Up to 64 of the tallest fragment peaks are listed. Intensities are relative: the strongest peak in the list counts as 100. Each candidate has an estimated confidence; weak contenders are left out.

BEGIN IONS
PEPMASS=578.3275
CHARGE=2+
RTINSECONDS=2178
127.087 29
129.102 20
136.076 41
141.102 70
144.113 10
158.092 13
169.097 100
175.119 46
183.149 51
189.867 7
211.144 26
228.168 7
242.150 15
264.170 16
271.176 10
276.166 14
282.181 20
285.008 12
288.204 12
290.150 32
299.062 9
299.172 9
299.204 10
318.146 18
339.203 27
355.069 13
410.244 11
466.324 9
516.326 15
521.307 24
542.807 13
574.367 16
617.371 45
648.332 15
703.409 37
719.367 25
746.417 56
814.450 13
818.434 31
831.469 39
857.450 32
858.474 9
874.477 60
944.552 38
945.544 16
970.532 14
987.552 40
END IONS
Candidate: APLQETGK(carb)IR (0.90)
Mods: carbamylation on K8
Elemental formula: C49H86N16O16
Explained intensity: 58%
Bond coverage: 8 of 9
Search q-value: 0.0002
Protein: MABP domain-containing protein (PTSG_12578, F2UIK6)
Location: 1689-1698
Protein's organism: Salpingoeca rosetta
Order taken from the database: G7-K8
Marked peaks: 169.10 [b2], 141.10 [a2], 874.48 [y7], 746.42 [y6], 183.15 [PL-CO internal], 175.12 [y1], 617.37 [y5], 987.55 [y8], 857.45 [y7-NH3], 339.20 [PLQ internal], 211.14 [PL internal], 282.18 [b3], 264.17 [b3-H2O], 242.15 [LQ internal], 516.33 [y4], 970.53 [y8-NH3], 158.09 [y1-NH3], 542.81 [y9^2], 288.20 [y2], 410.24 [b4], 271.18 [y2-NH3]

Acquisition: Proteolysis: trypsin.